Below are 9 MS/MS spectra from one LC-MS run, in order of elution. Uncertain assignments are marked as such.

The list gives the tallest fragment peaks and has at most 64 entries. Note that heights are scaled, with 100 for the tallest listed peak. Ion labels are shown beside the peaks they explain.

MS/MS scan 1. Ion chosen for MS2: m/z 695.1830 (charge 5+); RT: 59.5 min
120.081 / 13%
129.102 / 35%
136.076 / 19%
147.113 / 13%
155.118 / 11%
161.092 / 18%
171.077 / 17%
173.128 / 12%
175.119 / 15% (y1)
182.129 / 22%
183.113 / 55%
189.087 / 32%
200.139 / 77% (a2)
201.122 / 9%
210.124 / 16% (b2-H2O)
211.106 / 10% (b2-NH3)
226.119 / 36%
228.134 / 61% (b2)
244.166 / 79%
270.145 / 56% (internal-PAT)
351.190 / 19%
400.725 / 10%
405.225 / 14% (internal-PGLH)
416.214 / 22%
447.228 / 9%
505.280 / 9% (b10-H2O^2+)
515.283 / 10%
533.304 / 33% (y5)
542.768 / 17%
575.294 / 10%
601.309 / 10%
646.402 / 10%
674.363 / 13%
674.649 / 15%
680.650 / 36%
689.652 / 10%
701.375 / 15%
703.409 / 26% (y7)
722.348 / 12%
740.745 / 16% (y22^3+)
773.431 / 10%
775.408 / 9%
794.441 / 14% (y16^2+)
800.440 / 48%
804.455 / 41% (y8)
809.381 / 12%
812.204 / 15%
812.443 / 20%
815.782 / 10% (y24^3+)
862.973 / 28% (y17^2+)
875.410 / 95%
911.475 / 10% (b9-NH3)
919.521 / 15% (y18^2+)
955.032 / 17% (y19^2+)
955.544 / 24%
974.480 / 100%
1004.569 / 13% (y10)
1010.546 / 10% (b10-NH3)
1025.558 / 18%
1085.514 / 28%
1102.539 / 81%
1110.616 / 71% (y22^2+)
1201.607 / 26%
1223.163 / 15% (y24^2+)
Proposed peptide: QVPGLHPQAVPQPDVALHARPATSTVTGLGLSTR (good, 90%)
Mass error: +1.1 ppm
Protein: Zinc finger protein 362 (ZNF362, Q5T0B9)
Residues the ladder does not order: Q1-V2, P3-V10, P11-Q12, P13-V15, A19-S24, T25-V26, G28-L29, G30-T33

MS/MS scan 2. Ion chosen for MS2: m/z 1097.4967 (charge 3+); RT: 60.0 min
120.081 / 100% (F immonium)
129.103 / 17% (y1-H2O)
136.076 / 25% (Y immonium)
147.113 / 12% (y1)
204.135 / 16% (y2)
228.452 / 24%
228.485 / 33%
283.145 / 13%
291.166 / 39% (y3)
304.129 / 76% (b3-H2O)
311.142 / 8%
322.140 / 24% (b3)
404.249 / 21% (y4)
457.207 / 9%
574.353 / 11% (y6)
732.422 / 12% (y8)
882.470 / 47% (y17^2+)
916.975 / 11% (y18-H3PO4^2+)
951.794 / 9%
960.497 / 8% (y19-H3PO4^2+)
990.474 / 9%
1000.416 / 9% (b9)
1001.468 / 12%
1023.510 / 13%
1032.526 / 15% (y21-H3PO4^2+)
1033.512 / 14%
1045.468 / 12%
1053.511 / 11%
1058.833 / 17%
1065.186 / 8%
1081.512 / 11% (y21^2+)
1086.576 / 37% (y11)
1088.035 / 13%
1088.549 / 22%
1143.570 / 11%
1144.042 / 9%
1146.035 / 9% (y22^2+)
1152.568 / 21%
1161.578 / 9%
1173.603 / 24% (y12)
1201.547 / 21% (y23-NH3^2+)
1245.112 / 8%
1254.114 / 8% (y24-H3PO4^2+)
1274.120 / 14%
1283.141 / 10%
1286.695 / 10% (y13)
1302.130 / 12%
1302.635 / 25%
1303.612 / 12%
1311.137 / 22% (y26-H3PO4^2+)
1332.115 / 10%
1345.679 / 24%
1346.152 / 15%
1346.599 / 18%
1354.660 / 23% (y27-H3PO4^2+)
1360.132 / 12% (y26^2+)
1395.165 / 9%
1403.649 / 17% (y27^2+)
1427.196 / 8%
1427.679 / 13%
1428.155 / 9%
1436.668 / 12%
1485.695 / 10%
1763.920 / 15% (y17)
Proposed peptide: SSFYSGGWQEGSSS(+79.97)PRSHLSPEQGTGIISGK (firm, 98%)
Mass error: +0.2 ppm
Protein: Zinc finger and BTB domain-containing protein 8A (ZBTB8A, Q96BR9)
Residues the ladder does not order: S1-F3, G6-Q9, G11-S14, P15-H18, P21-Q23, G24-T25, G26-I27

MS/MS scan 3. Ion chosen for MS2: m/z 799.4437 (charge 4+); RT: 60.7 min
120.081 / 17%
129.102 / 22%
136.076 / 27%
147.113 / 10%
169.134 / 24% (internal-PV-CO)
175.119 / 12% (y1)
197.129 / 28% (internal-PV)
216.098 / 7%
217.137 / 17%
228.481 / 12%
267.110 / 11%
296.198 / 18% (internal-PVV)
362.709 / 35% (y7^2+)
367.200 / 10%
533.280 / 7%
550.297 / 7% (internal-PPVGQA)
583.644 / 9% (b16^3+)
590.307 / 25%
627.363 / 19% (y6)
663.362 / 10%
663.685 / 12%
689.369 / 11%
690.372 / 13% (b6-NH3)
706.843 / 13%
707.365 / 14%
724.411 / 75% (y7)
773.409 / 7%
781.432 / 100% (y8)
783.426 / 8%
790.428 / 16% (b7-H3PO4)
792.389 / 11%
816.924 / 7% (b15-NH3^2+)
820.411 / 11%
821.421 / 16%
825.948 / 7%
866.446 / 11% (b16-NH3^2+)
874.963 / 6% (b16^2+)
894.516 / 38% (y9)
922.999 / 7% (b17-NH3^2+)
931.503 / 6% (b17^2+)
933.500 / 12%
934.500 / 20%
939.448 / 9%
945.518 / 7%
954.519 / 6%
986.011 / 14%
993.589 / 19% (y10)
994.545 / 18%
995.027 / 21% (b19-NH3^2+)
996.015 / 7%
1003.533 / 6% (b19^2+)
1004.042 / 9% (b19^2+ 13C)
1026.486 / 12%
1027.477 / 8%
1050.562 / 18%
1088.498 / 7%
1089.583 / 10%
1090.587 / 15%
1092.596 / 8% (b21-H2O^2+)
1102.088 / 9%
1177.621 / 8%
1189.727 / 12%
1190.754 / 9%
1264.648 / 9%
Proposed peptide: QTHLRAT(+79.97)PTKAPAPVVLGSPVVLGPPVGQAR (fair, 65%); QT(+79.97)HLRATPTKAPAPVVLGSPVVLGPPVGQAR (speculative, 5%); QTHLRATPT(+79.97)KAPAPVVLGSPVVLGPPVGQAR (speculative, 5%); anything else (speculative, 25%)
Positional isomers that this scan does not fully resolve.

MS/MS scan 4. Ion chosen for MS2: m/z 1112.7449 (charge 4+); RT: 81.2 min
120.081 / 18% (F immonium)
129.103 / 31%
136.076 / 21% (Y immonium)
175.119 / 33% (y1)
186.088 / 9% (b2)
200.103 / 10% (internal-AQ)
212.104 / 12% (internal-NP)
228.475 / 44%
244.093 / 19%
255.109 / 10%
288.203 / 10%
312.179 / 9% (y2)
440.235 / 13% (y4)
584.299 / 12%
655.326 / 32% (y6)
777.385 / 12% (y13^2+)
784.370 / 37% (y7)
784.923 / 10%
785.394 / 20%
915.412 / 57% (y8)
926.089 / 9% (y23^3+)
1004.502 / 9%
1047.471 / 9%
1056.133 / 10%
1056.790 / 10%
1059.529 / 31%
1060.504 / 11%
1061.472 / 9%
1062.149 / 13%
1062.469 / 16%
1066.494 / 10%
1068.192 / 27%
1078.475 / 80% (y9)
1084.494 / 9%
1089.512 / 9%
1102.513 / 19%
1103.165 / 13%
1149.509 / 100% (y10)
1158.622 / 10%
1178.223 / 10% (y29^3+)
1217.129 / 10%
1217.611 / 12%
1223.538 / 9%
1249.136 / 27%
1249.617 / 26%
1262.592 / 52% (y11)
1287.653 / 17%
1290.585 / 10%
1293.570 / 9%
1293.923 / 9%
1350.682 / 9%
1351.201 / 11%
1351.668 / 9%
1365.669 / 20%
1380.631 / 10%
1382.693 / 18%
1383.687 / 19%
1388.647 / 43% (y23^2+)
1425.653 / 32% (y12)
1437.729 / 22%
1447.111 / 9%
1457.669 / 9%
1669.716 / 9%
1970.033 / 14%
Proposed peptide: ANCAQNPNCN(+0.98)IMIFHPTKEEFNDFDKYIAYMESQGAHR (speculative, 25%); ANCAQNPN(+0.98)CNIMIFHPTKEEFNDFDKYIAYMESQGAHR (speculative, 25%); ANCAQN(+0.98)PNCNIMIFHPTKEEFNDFDKYIAYMESQGAHR (speculative, 25%); ANCAQ(+0.98)NPNCNIMIFHPTKEEFNDFDKYIAYMESQGAHR (speculative, 5%); anything else (speculative, 20%)

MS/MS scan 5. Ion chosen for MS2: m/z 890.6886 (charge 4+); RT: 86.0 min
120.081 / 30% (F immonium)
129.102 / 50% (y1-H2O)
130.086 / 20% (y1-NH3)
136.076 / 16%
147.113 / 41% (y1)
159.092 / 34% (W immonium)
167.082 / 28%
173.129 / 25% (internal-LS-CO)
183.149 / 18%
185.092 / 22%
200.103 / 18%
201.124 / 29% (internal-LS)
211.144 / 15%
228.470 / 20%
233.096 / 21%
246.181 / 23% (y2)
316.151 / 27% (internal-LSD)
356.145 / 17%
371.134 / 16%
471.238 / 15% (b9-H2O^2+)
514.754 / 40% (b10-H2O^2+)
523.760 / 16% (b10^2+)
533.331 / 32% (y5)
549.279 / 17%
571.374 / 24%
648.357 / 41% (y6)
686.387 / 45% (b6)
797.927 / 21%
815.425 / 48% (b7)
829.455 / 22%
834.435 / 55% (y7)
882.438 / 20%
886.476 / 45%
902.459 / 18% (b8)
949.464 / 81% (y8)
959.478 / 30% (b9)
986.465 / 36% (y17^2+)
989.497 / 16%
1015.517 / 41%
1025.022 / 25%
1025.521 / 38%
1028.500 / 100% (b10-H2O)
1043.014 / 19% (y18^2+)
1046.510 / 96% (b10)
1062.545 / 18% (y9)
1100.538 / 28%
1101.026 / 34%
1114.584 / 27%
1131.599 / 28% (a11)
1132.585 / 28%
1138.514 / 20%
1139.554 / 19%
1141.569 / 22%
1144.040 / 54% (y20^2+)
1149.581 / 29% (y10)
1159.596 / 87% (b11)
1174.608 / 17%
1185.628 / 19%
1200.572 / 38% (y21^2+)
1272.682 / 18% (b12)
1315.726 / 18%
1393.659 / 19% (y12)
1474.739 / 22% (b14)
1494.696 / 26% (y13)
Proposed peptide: RLSTIDESGSILSDISFDKTDESLDWDSSLVK picked at isotope +1 (firm, 99%)
Protein: Rac GTPase-activating protein 1 (RACGAP1, Q9H0H5)
Residues the ladder does not order: R1-D6, S13-D14, S16-K19, D21-E22, S28-L30

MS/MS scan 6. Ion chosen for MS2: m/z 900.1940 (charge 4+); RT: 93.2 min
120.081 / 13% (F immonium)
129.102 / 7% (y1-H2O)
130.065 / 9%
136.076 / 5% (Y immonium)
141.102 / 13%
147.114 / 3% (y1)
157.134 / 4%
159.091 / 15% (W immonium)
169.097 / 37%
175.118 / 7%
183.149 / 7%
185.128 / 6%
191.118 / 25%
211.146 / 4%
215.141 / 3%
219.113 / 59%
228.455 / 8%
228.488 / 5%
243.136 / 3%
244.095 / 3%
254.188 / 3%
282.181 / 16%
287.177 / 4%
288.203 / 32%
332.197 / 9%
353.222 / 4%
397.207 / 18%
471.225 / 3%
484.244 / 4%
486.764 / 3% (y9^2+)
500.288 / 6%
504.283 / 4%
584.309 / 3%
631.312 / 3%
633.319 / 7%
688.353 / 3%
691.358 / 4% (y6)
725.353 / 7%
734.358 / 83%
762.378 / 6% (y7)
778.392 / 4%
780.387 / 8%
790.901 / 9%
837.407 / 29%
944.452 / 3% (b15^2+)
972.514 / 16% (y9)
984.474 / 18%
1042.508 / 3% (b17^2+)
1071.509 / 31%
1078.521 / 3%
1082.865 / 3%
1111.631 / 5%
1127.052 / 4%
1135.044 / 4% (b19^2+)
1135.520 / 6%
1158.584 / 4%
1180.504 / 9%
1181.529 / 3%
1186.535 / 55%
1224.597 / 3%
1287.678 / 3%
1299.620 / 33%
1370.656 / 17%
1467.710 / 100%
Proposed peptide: SKDFRDYLM(+15.99)STHFWGPVANWGLPIAAINDMK picked at isotope +1 (speculative, 30%); anything else (fair, 70%)

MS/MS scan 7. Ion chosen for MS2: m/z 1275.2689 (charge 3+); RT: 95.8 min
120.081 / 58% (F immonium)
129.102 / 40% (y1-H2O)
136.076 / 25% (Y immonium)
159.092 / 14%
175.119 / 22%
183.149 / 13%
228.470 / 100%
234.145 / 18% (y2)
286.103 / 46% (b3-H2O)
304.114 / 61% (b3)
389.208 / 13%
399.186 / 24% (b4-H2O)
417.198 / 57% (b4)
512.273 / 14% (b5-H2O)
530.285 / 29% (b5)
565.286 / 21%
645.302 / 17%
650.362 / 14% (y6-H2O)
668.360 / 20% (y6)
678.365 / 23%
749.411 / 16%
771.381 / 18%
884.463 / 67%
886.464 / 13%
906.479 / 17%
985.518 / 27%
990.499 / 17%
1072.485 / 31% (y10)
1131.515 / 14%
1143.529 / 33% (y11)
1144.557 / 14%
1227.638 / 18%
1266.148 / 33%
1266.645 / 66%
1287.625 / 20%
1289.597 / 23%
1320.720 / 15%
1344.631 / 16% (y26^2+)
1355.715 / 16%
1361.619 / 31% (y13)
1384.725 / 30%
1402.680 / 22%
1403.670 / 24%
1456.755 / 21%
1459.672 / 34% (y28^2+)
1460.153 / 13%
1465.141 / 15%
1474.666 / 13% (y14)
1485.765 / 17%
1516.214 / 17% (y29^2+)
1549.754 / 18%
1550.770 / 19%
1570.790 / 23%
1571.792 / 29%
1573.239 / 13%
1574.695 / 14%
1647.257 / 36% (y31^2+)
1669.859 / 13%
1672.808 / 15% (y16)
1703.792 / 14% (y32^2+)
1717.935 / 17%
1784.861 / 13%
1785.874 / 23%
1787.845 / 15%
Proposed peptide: SSELLFDLTQ(+0.98)DTGLSHYQGGPTLSMAGMSESSFLSK picked at isotope +1 (tentative, 60%); SSELLFDLTQDTGLSHYQ(+0.98)GGPTLSMAGMSESSFLSK picked at isotope +1 (speculative, 20%); SSELLFDLTQDTGLSHYQGGPTLSMAGMSESSFLSK picked at isotope +2 (speculative, 10%)
Either deamidation, or the instrument picked a heavier isotope.
Protein: Zinc finger protein 280D (ZNF280D, Q6N043)

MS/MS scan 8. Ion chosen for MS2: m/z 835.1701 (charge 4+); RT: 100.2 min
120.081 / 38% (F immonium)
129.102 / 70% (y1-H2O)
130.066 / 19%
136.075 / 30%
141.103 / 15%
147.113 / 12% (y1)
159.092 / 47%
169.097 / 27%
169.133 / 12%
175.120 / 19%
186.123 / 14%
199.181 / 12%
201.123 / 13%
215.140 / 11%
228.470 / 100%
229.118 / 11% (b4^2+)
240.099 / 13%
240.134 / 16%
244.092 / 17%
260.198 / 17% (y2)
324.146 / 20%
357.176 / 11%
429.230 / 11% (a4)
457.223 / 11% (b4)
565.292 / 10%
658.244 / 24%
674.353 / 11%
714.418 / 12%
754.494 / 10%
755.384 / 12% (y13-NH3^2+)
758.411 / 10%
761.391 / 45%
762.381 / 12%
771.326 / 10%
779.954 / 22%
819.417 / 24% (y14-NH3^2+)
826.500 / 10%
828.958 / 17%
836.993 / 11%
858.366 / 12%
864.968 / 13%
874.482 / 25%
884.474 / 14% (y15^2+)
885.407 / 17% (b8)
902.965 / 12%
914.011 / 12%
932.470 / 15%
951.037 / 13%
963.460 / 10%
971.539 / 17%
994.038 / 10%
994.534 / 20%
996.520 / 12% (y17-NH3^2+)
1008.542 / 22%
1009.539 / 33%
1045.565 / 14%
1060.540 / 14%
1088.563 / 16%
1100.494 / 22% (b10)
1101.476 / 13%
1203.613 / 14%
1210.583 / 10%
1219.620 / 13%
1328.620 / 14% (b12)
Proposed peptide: TAFHPDLCSQLDQLLQQQSGEFSFLKDLK picked at isotope +1 (fair, 80%); anything else (speculative, 20%)

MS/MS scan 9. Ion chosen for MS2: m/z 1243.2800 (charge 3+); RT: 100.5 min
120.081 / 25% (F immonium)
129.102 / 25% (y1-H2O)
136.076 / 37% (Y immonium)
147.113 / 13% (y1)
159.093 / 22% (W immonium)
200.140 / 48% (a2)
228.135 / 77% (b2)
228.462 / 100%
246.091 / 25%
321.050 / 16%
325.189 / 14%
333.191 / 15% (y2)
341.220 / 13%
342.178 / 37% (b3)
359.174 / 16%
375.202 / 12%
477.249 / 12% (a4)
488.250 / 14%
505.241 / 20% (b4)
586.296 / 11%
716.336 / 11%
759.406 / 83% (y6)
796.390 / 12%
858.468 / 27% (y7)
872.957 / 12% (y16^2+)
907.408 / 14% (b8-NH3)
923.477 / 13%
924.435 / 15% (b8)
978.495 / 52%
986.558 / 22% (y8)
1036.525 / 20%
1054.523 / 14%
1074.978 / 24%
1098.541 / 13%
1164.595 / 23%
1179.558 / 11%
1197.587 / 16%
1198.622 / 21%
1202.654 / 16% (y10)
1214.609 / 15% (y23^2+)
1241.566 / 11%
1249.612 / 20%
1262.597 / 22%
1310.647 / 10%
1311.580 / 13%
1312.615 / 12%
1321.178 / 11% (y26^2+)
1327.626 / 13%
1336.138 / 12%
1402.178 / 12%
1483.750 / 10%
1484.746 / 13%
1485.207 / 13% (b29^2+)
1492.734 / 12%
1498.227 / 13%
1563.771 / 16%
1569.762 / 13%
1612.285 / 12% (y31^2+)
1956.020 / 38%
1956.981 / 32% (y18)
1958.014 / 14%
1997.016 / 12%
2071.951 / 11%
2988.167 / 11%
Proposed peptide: NLNYFSNAYAAAVSAVDPDAGN(+0.98)GELCIKVPSELWK (tentative, 50%); NLNYFSNAYAAAVSAVDPDAGNGELCIKVPSELWK picked at isotope +1 (tentative, 40%)
Either deamidation, or the instrument picked a heavier isotope.
Protein: Transcription initiation factor TFIID subunit 2 (TAF2, Q6P1X5)

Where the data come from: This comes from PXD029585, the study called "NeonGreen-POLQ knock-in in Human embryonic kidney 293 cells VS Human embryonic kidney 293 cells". Sampled organism(s): Homo sapiens. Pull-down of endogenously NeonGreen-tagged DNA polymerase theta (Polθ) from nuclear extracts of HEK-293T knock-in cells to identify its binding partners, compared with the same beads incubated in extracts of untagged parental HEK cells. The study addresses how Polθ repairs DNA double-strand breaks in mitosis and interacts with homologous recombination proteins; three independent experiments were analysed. Experimental condition: strain: HEK-293T; material: nuclear extract; extract: mNeonGreen-Trap immunoprecipitation. Digestion was done with trypsin. Setup: Orbitrap Exploris 480, HCD.